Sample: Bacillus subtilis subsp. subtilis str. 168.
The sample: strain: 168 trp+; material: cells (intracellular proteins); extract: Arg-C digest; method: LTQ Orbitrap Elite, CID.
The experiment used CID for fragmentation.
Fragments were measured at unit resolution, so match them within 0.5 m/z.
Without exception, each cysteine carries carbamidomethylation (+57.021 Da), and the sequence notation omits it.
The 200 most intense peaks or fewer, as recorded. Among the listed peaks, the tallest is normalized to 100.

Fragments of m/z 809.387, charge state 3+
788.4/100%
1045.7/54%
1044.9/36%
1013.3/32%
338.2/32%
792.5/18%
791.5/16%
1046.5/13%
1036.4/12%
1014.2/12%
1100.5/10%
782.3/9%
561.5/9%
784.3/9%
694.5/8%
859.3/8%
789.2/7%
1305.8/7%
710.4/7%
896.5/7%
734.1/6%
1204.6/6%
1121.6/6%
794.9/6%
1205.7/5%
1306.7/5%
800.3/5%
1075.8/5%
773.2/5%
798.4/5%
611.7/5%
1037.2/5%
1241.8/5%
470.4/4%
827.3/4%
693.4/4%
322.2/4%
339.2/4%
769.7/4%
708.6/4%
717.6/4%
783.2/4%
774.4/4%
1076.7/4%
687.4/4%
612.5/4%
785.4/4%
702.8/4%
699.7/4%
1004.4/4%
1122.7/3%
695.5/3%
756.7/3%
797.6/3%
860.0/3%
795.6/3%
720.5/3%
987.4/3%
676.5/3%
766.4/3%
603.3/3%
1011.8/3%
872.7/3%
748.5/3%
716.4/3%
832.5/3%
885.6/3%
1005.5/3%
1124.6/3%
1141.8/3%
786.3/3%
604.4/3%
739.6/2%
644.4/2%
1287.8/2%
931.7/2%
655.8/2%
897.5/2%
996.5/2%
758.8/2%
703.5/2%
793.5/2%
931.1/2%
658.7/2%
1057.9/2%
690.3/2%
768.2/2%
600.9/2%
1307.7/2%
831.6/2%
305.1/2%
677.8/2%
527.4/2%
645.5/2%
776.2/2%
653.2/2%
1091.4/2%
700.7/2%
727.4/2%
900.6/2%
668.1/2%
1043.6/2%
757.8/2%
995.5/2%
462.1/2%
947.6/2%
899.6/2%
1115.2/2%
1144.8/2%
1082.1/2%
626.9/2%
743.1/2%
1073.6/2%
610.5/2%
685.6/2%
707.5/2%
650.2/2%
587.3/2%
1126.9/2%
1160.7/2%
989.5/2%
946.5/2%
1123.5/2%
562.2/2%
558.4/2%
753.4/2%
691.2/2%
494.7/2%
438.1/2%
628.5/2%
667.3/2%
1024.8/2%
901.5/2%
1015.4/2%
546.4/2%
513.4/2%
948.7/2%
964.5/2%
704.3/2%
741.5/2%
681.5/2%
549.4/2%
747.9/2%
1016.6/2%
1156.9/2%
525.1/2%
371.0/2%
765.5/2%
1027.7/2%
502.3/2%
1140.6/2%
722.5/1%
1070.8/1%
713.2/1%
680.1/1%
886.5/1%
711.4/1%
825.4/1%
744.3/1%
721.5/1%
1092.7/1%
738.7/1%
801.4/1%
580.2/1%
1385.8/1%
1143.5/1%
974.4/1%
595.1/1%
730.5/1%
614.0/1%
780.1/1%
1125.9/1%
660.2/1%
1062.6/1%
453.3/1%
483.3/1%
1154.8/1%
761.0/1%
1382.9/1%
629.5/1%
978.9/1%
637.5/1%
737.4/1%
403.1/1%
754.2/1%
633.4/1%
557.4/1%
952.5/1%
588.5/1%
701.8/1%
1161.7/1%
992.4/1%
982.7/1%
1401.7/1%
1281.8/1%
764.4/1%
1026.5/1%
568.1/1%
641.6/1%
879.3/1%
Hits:
  ISLSM[+15.9949]RELEETPKADQEDYR, probability 90%
Mods: oxidation on M5
Formula: C101H164N28O39S
Monoisotopic mass: 2425.1431 Da
Share of listed intensity explained: 36%
Backbone bonds with an ion: 6 of 19
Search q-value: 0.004
Protein match: Small ribosomal subunit protein bS1 homolog (ypfD, P38494)
Location: 337-356
Stretches of unproven order: I1-S4, M5-E10, P12-K13, A14-D15, Q16-D18, Y19-R20
Matched peaks:
338.2	y2
710.4	y5
896.5	y7
1121.6	y9
561.5	y9++
1013.3	y16++
1204.6	b10
1305.8	b11
1044.9	b18++
788.4	y13-H2O++
687.4	b6-NH3
792.5	b14-H2O++
1036.4	b18-H2O++ or b18-NH3++
711.4	y5 isotope
897.5	y7 isotope
1122.7	y9 isotope
1205.7	b10 isotope
1306.7	b11 isotope